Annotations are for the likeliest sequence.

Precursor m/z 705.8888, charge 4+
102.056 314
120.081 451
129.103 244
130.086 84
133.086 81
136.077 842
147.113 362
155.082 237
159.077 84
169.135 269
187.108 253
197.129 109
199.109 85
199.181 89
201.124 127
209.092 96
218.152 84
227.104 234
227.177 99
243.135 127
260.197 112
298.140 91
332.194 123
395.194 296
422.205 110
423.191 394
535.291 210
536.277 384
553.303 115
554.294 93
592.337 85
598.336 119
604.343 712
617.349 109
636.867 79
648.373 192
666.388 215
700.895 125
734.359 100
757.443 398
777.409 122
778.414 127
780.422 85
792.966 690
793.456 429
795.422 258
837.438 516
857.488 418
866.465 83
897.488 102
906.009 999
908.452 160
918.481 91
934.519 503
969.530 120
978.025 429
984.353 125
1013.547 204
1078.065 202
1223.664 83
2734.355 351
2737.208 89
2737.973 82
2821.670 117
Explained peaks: 147.113: y1 +K | 218.152: y2 +A | 332.194: y3 +N | 636.867: y11^2 | 700.895: y12^2 +Q | 757.443: y13^2 +I | 792.966: y14^2 +A | 857.488: y15^2 +E | 906.009: y16^2 +P | 604.343: y16^3 | 934.519: y17^2 +G | 978.025: y18^2 +S | 1013.547: y19^2 +A | 1078.065: y20^2 +E | 553.303: b5 | 666.388: b6 +L | 795.422: b7 +E | 866.465: b8 +A | 129.103: y1-18 | 130.086: y1-17 | 201.124: y2-17 | 897.488: y16-17^2 | 969.530: y18-17^2 | 209.092: b2-17 | 422.205: b4-18 | 423.191: b4-17 | 535.291: b5-18 | 536.277: b5-17 | 648.373: b6-18 | 777.409: b7-18 | 155.082: int(GP) | 159.077: int(AS) | 199.109: int(PE-28) | 199.181: int(IL-28) | 227.104: int(PE) | 227.177: int(IL) | 243.135: int(LE) | 298.140: int(PEA) | 102.056: immonium E
Peptide call: QPDVILEASGPEAIQIRDTLTQLNAK [99%]
Modified residues: none
Calculated mass: 2819.5029 Da
Matched intensity: 65%
Bond coverage: 14 of 25
Measured neutral mass: 2819.526 Da

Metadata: organism=Homo sapiens. Conditions of this sample: method: Q Exactive, LC-MS/MS. The digestion used trypsin. For these spectra the fragmentation method was HCD.